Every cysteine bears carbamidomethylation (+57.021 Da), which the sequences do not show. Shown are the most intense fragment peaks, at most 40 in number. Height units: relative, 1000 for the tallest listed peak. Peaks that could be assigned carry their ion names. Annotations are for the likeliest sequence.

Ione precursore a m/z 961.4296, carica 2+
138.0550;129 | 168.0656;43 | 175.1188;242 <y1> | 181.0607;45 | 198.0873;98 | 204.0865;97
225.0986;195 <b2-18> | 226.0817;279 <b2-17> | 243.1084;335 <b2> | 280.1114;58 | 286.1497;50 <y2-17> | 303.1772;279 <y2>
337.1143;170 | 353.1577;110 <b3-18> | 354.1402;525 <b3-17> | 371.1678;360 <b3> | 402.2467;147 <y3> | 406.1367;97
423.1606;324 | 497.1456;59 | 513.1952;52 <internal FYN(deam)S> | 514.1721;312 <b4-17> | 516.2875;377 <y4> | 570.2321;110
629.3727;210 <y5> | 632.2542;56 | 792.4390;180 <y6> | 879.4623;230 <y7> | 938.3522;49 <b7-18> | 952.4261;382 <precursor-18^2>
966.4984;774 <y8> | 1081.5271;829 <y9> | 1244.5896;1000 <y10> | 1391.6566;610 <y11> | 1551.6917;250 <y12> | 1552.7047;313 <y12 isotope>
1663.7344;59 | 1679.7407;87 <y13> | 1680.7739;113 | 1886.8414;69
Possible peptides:
1) QNQCFYN(deam)SSYLNVQR [very strong]
Molecular formula: C82H120N24O28S
Calculated monoisotopic mass: 1920.8425 Da
Error: +1.1 ppm
Explained intensity: 84%
Organism: Homo sapiens
Observed mass: 1920.845 Da
Residues the ladder does not order: Q1-N2

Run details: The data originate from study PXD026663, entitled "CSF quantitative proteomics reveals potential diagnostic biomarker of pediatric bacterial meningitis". Taxon: Homo sapiens. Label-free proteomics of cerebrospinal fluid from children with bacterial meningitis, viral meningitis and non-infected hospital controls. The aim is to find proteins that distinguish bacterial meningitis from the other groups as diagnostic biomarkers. Conditions of this sample: material: cerebrospinal fluid. Protein cleavage by trypsin. Spectra from Q Exactive. Processing: isotope clusters collapsed and converted to charge 1; other peaks left as measured.